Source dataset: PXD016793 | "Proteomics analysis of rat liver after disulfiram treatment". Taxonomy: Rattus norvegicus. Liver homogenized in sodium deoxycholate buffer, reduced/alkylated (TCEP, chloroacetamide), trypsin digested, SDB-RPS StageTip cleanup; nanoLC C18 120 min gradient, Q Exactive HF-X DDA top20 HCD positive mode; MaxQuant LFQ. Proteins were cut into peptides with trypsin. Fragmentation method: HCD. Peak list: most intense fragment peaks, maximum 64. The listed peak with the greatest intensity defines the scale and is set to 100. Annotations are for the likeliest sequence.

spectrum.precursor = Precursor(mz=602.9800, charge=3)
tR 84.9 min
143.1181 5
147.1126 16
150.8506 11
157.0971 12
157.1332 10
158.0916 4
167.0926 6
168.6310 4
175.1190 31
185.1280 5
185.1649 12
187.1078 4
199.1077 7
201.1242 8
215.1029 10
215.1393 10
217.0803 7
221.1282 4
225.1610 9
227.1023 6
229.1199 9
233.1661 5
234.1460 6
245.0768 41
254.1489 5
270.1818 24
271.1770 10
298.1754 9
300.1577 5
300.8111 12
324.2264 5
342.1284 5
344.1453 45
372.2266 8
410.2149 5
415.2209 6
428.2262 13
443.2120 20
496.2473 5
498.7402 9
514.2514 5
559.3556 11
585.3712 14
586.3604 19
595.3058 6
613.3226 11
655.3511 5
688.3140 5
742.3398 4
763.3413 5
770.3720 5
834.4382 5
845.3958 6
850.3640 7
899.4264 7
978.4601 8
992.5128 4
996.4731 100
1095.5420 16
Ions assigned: 147.1126 is y1 +K, 234.1460 is y2 +S, 428.2262 is y3 +H(+57.02), 655.3511 is y5 +QV, 770.3720 is y6 +D, 899.4264 is y7 +E, 996.4731 is y8 +P, 498.7402 is y8^2, 1095.5420 is y9 +V, 157.0971 is b2 +VG, 270.1818 is b3 +L, 613.3226 is b6 +VDE, 410.2149 is y3-H2O, 978.4601 is y8-H2O, 595.3058 is b6-H2O, 342.1284 is int PED, 344.1453 is int VDE, 443.2120 is int VDEV, 763.3413 is int PEDQVH(+57.02)
Rank 1: VGLVDEVVPEDQVH(+57.02)SK (0.90)
PTMs: carbamidomethylation on H14
Formula: C78H127N21O28
Intensity explained: 47%
Bonds covered: 11 of 15
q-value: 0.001
Protein match: Enoyl-CoA delta isomerase 1, mitochondrial (Eci1, P23965)
Residues: 207-222
Measured neutral mass: 1805.918 Da
Stretches of unproven order: V1-G2, V4-E6, Q12-V13